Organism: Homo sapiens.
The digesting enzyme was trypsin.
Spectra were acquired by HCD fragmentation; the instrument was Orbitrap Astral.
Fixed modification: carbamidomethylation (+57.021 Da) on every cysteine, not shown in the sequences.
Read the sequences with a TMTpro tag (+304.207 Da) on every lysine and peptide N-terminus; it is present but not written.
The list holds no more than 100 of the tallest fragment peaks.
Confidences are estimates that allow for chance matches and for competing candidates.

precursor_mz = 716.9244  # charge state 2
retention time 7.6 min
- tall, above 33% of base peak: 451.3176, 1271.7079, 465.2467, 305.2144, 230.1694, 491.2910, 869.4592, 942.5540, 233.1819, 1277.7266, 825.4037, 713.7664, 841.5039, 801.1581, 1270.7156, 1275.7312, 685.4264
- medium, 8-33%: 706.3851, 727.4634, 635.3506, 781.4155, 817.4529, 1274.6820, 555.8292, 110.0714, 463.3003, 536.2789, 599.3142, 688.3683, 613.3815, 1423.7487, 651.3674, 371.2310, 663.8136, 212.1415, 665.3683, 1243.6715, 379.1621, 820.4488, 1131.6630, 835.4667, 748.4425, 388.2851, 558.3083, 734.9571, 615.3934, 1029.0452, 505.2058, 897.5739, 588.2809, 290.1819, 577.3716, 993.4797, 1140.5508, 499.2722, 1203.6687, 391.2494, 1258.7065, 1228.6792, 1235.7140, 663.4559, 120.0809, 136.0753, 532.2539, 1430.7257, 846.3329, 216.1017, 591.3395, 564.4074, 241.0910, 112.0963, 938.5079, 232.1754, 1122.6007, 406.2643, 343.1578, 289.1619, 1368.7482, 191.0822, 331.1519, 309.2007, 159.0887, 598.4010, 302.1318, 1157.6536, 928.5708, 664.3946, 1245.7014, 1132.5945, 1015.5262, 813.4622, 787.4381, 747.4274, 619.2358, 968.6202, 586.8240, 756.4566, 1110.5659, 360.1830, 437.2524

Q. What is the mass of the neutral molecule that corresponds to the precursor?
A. Subtract 1.00728 from the m/z and multiply the result by 2: 1431.834 Da.

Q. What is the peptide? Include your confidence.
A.
  CAVLSFK (prob. 0.98)

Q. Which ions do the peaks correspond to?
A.
ion	m/z
immonium F	120.08
intact tag	305.21
y4-NH3^2	391.25
a1	437.25
y1	451.32
b1	465.25
b2	536.28
b3	635.35
y3	685.43
b4	748.44
b5-H2O	817.45
b5	835.47
y5	897.57
y6	968.62

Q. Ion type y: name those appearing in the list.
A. y1, y3, y5 and y6.

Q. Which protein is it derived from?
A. Protein polybromo-1 (PBRM1, Q86U86), residues 1233 to 1239.

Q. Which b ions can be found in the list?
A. b1, b2, b3, b4 and b5.

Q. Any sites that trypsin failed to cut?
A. No.